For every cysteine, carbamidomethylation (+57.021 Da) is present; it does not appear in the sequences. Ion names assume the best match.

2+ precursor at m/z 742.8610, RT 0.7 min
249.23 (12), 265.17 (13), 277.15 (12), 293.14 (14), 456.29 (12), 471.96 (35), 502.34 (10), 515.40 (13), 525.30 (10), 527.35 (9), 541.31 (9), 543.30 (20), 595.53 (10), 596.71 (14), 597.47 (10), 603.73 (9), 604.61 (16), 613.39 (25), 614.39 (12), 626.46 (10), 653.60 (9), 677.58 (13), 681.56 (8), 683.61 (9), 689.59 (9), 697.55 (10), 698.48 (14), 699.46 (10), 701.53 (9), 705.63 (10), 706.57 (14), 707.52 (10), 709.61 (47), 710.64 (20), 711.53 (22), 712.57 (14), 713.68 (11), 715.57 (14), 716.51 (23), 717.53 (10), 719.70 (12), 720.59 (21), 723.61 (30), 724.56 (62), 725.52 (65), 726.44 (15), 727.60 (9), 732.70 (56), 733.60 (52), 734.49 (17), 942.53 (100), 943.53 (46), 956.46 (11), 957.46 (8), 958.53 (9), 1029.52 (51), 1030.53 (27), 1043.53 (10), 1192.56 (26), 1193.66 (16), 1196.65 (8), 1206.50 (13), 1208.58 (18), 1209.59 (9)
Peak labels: none made
ID: no reliable match
Observed mass: 1483.707 Da

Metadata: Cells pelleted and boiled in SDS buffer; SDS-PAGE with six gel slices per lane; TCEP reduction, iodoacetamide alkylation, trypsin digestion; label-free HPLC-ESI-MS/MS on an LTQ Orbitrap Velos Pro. The protease here was trypsin. The experiment used LTQ Orbitrap Velos as its mass spectrometer. Expect fragment mass errors of up to 0.5 m/z.